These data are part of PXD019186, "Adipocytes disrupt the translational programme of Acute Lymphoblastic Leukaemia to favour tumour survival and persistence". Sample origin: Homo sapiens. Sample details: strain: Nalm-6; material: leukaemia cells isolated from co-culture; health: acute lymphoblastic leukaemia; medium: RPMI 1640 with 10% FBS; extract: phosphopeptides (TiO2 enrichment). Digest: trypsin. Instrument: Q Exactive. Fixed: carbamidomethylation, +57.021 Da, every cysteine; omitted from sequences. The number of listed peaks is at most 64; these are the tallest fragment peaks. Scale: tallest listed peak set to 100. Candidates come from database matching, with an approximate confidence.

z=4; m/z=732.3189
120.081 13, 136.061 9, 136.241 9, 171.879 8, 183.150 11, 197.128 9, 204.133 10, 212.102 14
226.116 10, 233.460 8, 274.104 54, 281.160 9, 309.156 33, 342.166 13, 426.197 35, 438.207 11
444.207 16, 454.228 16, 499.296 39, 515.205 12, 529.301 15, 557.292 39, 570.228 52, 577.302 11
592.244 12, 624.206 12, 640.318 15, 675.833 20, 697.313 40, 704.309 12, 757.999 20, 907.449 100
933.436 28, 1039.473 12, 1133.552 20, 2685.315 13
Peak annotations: y2 = 204.13, y6 = 697.31, y8 = 907.45, y8(2+) = 454.23, y10 = 1133.55, b3 = 274.10, b5 = 444.21, b6 = 557.29, b5-H2O = 426.20, PN internal = 212.10, PPN internal = 309.16
Candidate: TGDLGIPPNPEDRS[Phospho]PS[Phospho]PEPIYNSEGK (probable, 90%)
Matched intensity: 50%
From protein: Splicing factor 1 (SF1, Q15637)
Neutral mass: 2925.246 Da
Residues whose order the peaks leave open: T1-D3, L4-G5, P7-S16, P17-E18, P19-I20, Y21-E24, G25-K26